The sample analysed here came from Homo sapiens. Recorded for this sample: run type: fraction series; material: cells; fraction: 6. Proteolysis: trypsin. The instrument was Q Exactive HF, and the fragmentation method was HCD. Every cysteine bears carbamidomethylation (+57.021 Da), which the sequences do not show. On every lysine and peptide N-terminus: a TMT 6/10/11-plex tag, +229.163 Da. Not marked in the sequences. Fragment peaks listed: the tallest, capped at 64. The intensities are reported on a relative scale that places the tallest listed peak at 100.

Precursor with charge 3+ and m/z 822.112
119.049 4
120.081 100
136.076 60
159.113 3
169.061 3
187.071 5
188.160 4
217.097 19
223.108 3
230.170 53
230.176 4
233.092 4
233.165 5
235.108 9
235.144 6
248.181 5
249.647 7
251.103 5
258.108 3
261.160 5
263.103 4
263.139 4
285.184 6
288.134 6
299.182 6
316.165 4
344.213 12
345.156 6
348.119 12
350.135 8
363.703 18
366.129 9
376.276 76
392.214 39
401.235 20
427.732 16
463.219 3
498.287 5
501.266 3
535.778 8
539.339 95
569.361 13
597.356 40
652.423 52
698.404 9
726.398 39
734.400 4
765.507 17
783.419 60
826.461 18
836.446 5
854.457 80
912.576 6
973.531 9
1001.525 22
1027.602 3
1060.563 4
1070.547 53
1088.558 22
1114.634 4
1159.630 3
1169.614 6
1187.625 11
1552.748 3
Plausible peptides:
- NGPVEGAFSVYSDFLLYK | 0.99
Elemental formula: C111[13C]8H176N22[15N]2O32
Monoisotopic mass: 2463.3092 Da
Share of listed intensity explained: 88%
Backbone bonds with an ion: 17 of 17
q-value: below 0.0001
Protein: Cathepsin B (CTSB, P07858)
Organism: Homo sapiens
Identified fragments: 120.081: Imm-F, 136.076: Imm-Y, 169.061: internal EG-H2O, 187.071: internal EG, 217.097: internal FS-H2O, 223.108: internal YS-CO, 230.170: whole tag, 233.092: internal YS-H2O, 233.165: internal FL-CO, 235.108: internal FS, 235.144: internal VY-CO, 251.103: internal YS, 258.108: internal EGA, 261.160: internal FL, 263.103: internal DF, 263.139: internal VY, 344.213: b1, 348.119: internal YSD-H2O, 350.135: internal SDF, 366.129: internal YSD, 376.276: y1, 401.235: b2, 463.219: internal SDFL, 498.287: b3, 539.339: y2, 569.361: a4, 597.356: b4, 652.423: y3, 698.404: a5, 726.398: b5, 765.507: y4, 783.419: b6, 826.461: a7, 836.446: b7-H2O, 854.457: b7, 912.576: y5, 973.531: a8, 1001.525: b8, 1027.602: y6, 1060.563: a9, 1070.547: b9-H2O, 1088.558: b9, 1114.634: y7, 1159.630: a10, 1169.614: b10-H2O, 1187.625: b10, 1552.748: b13